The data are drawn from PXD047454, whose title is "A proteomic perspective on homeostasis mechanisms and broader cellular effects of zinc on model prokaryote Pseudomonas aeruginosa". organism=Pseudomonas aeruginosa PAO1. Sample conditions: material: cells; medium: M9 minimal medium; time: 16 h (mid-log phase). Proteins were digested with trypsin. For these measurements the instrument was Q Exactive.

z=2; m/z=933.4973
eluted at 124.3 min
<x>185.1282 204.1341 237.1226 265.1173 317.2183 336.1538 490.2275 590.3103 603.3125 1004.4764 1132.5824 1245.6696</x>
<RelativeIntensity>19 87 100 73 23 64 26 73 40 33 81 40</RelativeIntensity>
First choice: TYAATLIKDEAVGTDLGK
How sure: 90%
Modified residues: none; Molecular formula: C82H136N20O29; Bond coverage: 8 of 17; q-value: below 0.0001; Species: Pseudomonas aeruginosa; Observed mass: 1864.980 Da; Order not fixed by the main ion series: T1-Y2, A4-L6, D9-V12, G13-D15, G17-K18
Peak annotations:
237.12 a2
204.13 y2
1132.58 y11
265.12 b2
590.31 y6
336.15 b3
1245.67 y12
603.31 b6-H2O
1004.48 y10
490.23 b5-H2O
317.22 y3